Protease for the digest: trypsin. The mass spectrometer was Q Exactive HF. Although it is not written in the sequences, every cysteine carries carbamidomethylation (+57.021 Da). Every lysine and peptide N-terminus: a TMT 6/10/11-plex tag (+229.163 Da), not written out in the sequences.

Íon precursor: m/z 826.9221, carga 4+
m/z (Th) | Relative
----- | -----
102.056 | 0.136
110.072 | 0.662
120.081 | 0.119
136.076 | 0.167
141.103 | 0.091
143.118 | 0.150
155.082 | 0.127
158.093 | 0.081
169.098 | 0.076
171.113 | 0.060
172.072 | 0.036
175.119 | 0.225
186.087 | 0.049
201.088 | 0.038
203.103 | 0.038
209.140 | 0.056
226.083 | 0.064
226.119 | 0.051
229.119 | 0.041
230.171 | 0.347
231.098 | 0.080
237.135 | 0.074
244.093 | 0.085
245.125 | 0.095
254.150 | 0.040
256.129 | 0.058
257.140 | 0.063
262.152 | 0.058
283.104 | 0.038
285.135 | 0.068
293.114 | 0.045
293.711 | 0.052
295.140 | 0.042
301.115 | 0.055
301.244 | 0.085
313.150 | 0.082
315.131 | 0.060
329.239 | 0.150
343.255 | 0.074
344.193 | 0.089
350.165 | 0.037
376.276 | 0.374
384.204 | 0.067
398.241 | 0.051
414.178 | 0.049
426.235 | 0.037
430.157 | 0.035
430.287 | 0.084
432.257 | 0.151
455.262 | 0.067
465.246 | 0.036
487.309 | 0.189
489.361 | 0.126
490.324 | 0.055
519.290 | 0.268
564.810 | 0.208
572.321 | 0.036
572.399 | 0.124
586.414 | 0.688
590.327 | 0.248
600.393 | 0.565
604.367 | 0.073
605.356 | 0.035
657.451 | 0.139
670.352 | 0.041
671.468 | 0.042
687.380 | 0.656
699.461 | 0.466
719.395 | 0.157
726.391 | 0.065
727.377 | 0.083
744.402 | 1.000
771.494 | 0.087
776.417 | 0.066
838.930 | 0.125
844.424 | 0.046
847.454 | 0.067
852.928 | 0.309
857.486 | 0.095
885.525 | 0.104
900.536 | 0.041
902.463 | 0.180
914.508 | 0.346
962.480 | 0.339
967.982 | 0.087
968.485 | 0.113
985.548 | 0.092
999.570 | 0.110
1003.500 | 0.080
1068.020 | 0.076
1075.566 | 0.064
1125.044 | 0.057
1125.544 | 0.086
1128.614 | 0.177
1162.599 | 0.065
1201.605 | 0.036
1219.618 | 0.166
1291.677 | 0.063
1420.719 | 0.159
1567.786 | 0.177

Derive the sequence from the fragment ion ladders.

With m/z 826.9221 and charge 4+, the precursor has a neutral mass of 3303.659 Da.

Reading from the C-terminal end, the y series starts at water plus a proton (19.018):
y1 175.119: +156.101 = R
y2 262.152: +87.033 = S
y4 432.257: +170.105 = a gap (could be A + V, or G + L/I, in either order)
y5 519.290: +87.033 = S
y6 590.327: +71.037 = A
y7 687.380: +97.053 = P
y8 744.402: +57.022 = G
y9 857.486: +113.084 = L/I
y10 914.508: +57.022 = G
y11 985.548: +71.040 = A
How far from the last y ion to MH+? 2319.12 = an unresolved gap

From the N-terminus, the b series, with one proton (1.007) as its origin:
b1 329.239: +328.232 = V with the terminal +229.16
b2 430.287: +101.048 = T
b3 487.309: +57.022 = G
b4 600.393: +113.084 = L/I
b5 699.461: +99.068 = V
b 885.525: +186.064 = a gap (could be W, or A + D, or E + G, in either order)
b 999.570: +114.045 = N
b 1128.614: +129.044 = E
b 1291.677: +163.063 = Y
b 1420.719: +129.042 = E
b 1567.786: +147.067 = F

Between the cleavages of b 1567.786 and y 985.548, by the precursor mass: 752.34 = an unresolved gap

So far the sequence reads VTGLV[186.064]NEYEF[752.34]AGLGPAS[170.105]SR, with masses in place of the unread parts. I and L are not distinguished.

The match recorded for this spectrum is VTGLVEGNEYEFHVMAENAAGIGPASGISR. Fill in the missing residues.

EG weighs 186.064, for the gap of 186.064.
HVMAENA weighs 752.328, for the gap of 752.34.
GI weighs 170.106, for the gap of 170.105.
Peptide mass: 3303.640 Da (calculated).

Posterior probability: 99%
Fragment matches:
- y8, 744.402
- imm(H), 110.072
- y7, 687.380
- b4, 600.393
- b5, 699.461
- tag ion, 230.171
- y10, 914.508
- b13^2+, 852.928
- y5, 519.290
- y6, 590.327
- y1, 175.119
- b3, 487.309
- b14^2+, 902.463
- b12, 1567.786
- b9, 1128.614
- imm(Y), 136.076
- b11, 1420.719
- y4, 432.257
- internal GL-28, 143.118
- b1, 329.239
- imm(E), 102.056
- internal GP, 155.082
- a4, 572.399
- imm(F), 120.081
- b15^2+ isotope, 968.485
- b8, 999.570
- b7, 885.525
- y9, 857.486
- y2-17, 245.125
- y11, 985.548
- internal PA-28, 141.103
- y7^2+, 344.193
- b15^2+, 967.982
- b18^2+ isotope, 1125.544
- a1, 301.244
- internal NE, 244.093
- b2, 430.287
- y8-17, 727.377
- internal GPAS, 313.150
- y1-17, 158.093
- b16^2+, 1003.500
- internal PA, 169.098
- b17^2+, 1068.020
- internal HV, 237.135
- internal FH, 285.135
- internal FHV, 384.204
- y8-18, 726.391
- internal NE-18, 226.083
- internal FH-28, 257.140
- b10, 1291.677
- internal AEN, 315.131
- internal GL, 171.113
- internal PAS, 256.129
- y2, 262.152
- b18^2+, 1125.044
- internal HV-28, 209.140
- internal EGN, 301.115
- internal GPA, 226.119
- internal EFH, 414.178
- internal NA, 186.087
- internal EY, 293.114
- a5, 671.468
- internal VE, 229.119
- y7-17, 670.352
- internal EGN-18, 283.104
- internal AE, 201.088
- internal PASGI, 426.235
- internal GN, 172.072
- y6-18, 572.321
- internal EGNE, 430.157